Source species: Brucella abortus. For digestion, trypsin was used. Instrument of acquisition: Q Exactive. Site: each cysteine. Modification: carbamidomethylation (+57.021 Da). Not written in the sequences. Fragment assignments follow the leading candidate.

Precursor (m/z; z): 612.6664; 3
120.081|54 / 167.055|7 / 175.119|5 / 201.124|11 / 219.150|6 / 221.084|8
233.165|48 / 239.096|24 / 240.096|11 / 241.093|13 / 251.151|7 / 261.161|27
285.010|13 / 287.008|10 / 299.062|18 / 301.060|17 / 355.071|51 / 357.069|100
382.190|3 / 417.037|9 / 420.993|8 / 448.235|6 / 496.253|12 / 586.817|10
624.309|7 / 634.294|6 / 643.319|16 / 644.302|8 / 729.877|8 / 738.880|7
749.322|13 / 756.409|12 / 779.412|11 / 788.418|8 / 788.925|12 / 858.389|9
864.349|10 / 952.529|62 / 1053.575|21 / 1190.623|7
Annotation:
- 175.119: y1 +R
- 496.253: y4 +FSS
- 643.319: y5 +F
- 756.409: y6 +L
- 952.529: y8 +PV
- 1053.575: y9 +T
- 1190.623: y10 +H
- 738.880: y13^2+ +ANT
- 788.418: y14^2+ +V
- 261.161: b2 +LF
- 586.817: y10-H2O^2+
- 729.877: y13-H2O^2+
- 779.412: b14-NH3^2+
- 233.165: a2
- 120.081: F immonium
- 788.925: y14^2+ M+1
Peptide candidates:
  LFVANTHTPVLFFSSR [near certain, 99%]
Chemical formula: C87H130N22O22
Monoisotopic mass: 1834.9730 Da
Precursor mass error: +2.4 ppm
Intensity explained: 46%
Cleavages seen: 9 of 15
From protein: DNA gyrase subunit A (gyrA, Q57D40)
Residues: 576-591
Observed mass: 1834.977 Da